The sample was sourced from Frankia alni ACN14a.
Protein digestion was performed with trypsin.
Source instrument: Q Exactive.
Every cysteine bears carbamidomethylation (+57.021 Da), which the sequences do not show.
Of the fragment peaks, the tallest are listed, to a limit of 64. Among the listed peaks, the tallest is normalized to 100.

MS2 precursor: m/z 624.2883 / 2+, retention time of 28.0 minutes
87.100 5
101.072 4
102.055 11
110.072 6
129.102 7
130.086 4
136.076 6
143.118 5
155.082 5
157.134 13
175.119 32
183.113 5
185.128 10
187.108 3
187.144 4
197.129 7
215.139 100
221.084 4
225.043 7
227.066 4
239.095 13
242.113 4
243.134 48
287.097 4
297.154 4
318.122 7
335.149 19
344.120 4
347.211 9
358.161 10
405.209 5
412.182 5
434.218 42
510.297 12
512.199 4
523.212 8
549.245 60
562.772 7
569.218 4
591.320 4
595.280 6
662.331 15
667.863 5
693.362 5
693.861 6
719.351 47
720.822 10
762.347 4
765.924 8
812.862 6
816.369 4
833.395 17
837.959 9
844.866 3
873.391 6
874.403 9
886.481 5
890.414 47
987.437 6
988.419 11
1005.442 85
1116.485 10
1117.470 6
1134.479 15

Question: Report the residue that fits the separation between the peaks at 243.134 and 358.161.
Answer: The peaks are 115.027 apart, matching aspartate (D) with residue mass 115.027.

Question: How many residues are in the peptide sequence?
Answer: 11 amino acid residues.

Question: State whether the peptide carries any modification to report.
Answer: No, there is none to report.

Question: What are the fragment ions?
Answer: 175.119 (y1+) | 335.149 (y2+) | 434.218 (y3+) | 549.245 (y4+) | 662.331 (y5+) | 719.351 (y6+) | 833.395 (y7+) | 890.414 (y8+) | 1005.442 (y9+) | 1134.479 (y10+) | 243.134 (b2+) | 358.161 (b3+) | 318.122 (y2-NH3+) | 816.369 (y7-NH3+) | 873.391 (y8-NH3+) | 987.437 (y9-H2O+) | 988.419 (y9-NH3+) | 512.199 (b5-NH3+) | 569.218 (b6-NH3+) | 215.139 (a2+) | 287.097 (DGN internal) | 344.120 (DGNG internal) | 102.055 (immonium E)

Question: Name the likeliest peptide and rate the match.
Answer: LEDGNGIDVCR
Confidence: very high, 99%